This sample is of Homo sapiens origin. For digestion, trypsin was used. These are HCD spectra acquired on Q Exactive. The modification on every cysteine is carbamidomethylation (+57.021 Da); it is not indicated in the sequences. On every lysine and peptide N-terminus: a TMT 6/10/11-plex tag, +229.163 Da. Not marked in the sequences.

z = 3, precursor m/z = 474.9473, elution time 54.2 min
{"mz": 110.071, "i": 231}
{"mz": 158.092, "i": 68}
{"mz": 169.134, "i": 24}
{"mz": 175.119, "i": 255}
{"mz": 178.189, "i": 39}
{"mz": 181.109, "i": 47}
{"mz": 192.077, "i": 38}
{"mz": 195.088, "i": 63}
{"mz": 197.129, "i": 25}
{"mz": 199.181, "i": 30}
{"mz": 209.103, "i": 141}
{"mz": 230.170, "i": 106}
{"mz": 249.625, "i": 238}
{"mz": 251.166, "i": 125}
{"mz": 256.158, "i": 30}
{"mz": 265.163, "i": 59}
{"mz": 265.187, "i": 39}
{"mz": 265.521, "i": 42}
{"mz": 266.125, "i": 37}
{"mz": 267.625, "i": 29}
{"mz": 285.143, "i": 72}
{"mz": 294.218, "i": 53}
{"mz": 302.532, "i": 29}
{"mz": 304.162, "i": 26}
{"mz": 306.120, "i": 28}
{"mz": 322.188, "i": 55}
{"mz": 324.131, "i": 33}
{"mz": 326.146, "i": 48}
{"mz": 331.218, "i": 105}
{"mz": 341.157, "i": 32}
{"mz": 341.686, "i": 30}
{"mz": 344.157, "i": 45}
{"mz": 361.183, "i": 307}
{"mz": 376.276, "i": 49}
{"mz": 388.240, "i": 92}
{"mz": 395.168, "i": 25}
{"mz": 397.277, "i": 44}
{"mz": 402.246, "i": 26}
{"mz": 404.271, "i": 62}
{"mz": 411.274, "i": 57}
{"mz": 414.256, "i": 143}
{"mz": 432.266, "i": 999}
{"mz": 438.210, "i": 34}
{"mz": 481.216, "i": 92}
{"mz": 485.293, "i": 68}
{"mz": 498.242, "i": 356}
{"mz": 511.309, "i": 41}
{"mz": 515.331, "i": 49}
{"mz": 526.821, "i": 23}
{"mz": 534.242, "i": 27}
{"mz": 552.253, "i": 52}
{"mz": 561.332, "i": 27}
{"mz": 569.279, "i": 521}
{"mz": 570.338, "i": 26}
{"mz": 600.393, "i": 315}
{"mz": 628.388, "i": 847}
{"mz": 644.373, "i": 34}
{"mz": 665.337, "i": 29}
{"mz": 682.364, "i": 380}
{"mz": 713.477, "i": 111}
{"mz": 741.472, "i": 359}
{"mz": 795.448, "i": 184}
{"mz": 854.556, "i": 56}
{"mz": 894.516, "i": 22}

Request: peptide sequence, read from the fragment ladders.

The precursor has m/z 474.9473 and charge 3+, which gives a neutral mass of 1421.820 Da.

Start at 19.018 (water plus a proton) and follow the y series from the C-terminus:
y1 175.119: +156.101 = R
y2 304.162: +129.043 = E
y3 361.183: +57.021 = G
y4 498.242: +137.059 = H
y5 569.279: +71.037 = A
y6 682.364: +113.085 = L/I
y7 795.448: +113.084 = L/I
y8 894.516: +99.068 = V
Intact peptide (MH+) less the final y ion: 528.31 = tentatively L/I + W, after taking off the terminal +229.16, order unknown

b ladder as read from the N-terminus, with a proton (1.007) as the base:
b1 331.218: +330.211 = T with the terminal +229.16
b2 432.266: +101.048 = T
b4 628.388: +196.122 = tentatively P + V, order unknown
b5 741.472: +113.084 = L/I
b6 854.556: +113.084 = L/I

Given the precursor mass, the b ion at 432.266 and the y ion at 894.516 break bonds that are 97.05 apart: P

TTPVLLAHGER is the matched peptide, and its calculated mass is 1421.819 Da. Caveat: nothing in these steps tells L from I.

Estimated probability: 99%
Matched peaks: [(110.071, "imm(H)"), (158.092, "y1-17"), (169.134, "int. PV-28"), (175.119, "y1"), (181.109, "int. AH-28"), (195.088, "int. HG"), (197.129, "int. PV"), (209.103, "int. AH"), (230.170, "tag ion"), (249.625, "y4^2"), (266.125, "int. AHG"), (285.143, "y5^2"), (304.162, "y2"), (306.120, "int. HGE-18"), (322.188, "int. LAH"), (324.131, "int. HGE"), (331.218, "b1"), (341.686, "y6^2"), (344.157, "y3-17"), (361.183, "y3"), (395.168, "int. AHGE"), (404.271, "a2"), (414.256, "b2-18"), (432.266, "b2"), (481.216, "y4-17"), (498.242, "y4"), (511.309, "b3-18"), (552.253, "y5-17"), (569.279, "y5"), (600.393, "a4"), (628.388, "b4"), (665.337, "y6-17"), (682.364, "y6"), (713.477, "a5"), (741.472, "b5"), (795.448, "y7"), (854.556, "b6"), (894.516, "y8")]